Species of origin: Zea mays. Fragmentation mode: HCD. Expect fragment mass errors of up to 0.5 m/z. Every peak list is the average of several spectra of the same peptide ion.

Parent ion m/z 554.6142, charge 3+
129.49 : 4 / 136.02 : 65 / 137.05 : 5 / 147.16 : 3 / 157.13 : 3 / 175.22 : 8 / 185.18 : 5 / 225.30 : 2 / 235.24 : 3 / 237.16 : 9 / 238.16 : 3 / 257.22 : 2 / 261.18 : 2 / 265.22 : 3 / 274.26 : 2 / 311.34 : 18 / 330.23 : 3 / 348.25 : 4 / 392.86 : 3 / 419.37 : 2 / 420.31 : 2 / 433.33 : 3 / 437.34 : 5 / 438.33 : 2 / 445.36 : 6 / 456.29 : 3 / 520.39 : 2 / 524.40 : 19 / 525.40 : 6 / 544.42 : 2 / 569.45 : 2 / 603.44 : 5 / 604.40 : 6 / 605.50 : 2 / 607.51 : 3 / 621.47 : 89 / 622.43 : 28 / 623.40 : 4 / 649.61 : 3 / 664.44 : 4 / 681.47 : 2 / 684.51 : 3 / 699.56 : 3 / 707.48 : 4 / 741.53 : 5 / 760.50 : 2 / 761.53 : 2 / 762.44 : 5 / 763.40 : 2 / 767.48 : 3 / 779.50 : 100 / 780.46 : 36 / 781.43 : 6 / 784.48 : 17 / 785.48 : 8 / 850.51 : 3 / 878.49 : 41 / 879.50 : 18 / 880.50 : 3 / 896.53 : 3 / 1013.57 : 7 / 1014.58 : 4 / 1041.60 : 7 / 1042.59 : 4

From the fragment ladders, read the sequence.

Given a precursor m/z of 554.6142 and a charge of 3+, the neutral mass equals 1660.821 Da.

y series from the C-terminal end, starting value H2O + H+ (19.018):
y1 175.22: +156.20 = R
y2 274.26: +99.04 = V
y3 437.34: +163.08 = Y
y4 524.40: +87.06 = S
y5 621.47: +97.07 = P
y6 784.48: +163.01 = Y
How far from the last y ion to MH+? 877.35 = a gap, left open

b ions in order from the N-terminus, measured from a proton (1.007):
b(n) 433.33: +432.32 = a gap, left open
b(n) 520.39: +87.06 = S
b(n) 607.51: +87.12 = S
b(n) 664.44: +56.93 = G
b(n) 779.50: +115.06 = D
b(n) 878.49: +98.99 = V
b(n) 1041.60: +163.11 = Y

Sequence with mass gaps: [432.32]SSGDVYPSYVR.

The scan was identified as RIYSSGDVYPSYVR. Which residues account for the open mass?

The gap of 432.32 is RIY, calculated 432.249.
Whole peptide: calculated 1660.821 Da, measured 1660.821.

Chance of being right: 0.99
Matched peaks:
175.22 y1
274.26 y2
437.34 y3
524.40 y4
621.47 y5
311.34 y5++
784.48 y6
433.33 b3
520.39 b4
607.51 b5
664.44 b6
779.50 b7
878.49 b8
1041.60 b9
257.22 y2-NH3
419.37 y3-H2O
420.31 y3-NH3
603.44 y5-H2O
767.48 y6-NH3
762.44 b7-NH3
136.02 imm(Y)
525.40 y4 isotope
622.43 y5 isotope
763.40 b7-NH3 isotope
780.46 b7 isotope
785.48 y6 isotope
879.50 b8 isotope
1042.59 b9 isotope